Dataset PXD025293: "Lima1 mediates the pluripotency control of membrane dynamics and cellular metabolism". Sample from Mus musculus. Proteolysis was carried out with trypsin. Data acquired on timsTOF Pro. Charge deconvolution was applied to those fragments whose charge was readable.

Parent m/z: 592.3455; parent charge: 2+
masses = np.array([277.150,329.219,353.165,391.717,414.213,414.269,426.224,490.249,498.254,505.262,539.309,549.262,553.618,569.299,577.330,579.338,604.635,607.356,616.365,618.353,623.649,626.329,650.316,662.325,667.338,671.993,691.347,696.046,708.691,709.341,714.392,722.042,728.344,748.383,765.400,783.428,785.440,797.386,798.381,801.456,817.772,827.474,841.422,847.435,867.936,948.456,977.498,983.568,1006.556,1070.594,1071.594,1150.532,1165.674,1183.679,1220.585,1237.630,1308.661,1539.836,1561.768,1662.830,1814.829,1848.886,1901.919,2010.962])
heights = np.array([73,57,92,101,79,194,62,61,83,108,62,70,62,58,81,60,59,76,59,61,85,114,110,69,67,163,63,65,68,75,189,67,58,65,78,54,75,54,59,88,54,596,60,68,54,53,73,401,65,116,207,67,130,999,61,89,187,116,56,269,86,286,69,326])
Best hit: LSGVLHYLGPK (confidence 0.99)
Modified residues: none
Calculated mass: 1182.6761 Da
Precursor error: +0.3 ppm
Share of listed intensity explained: 35%
Bonds covered: 6 of 10
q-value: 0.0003
Neutral mass: 1182.676 Da
Peptide ends: one end was not made by the enzyme
Residues the ladder does not order: G3-V4, L8-K11
Fragment annotation:
| m/z | ion |
|---|---|
| 414.269 | y4+ |
| 577.330 | y5+ |
| 714.392 | y6+ |
| 827.474 | y7+ |
| 983.568 | y9+ |
| 1070.594 | y10+ |
| 607.356 | b6+ |
| 1183.679 | p+ |
| 414.213 | int LHY |